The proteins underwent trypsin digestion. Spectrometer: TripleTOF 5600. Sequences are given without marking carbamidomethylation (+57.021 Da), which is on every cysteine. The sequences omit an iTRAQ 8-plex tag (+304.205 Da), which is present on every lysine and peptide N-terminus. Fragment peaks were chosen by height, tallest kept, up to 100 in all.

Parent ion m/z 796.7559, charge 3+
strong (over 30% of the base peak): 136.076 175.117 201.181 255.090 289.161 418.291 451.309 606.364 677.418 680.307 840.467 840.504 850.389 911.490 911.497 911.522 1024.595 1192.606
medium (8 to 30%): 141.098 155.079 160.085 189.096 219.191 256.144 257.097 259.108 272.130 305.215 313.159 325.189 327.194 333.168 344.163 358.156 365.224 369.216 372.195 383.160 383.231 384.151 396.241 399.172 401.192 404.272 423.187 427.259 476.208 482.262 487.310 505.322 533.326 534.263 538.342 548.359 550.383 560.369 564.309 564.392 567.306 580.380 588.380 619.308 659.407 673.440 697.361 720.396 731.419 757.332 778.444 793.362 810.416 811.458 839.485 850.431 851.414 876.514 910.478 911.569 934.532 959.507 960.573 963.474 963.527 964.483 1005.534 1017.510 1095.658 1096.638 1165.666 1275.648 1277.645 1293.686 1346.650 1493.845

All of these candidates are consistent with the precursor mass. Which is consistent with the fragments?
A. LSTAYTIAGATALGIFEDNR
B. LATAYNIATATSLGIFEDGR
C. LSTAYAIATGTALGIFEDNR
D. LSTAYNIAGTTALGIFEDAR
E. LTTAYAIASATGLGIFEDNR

The answer is C. Matched b and y ions by option: 9 for A, 3 for B, 12 for C, 5 for D and 7 for E.

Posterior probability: 99%
Interpreted peaks: imm(Y) at 136.08, y1 at 175.12, y2-17 at 272.13, y2 at 289.16, b1 at 418.29, STAY internal at 423.19, b2-18 at 487.31, b2 at 505.32, b3 at 606.36, b4-18 at 659.41, b4 at 677.42, y5 at 680.31, b5 at 840.47, y7 at 850.39, b6 at 911.52, y8 at 963.47, y8 13C at 964.48, y9-17 at 1017.51, b7 at 1024.60, y11 at 1192.61, y12-18 at 1275.65, y13-18 at 1346.65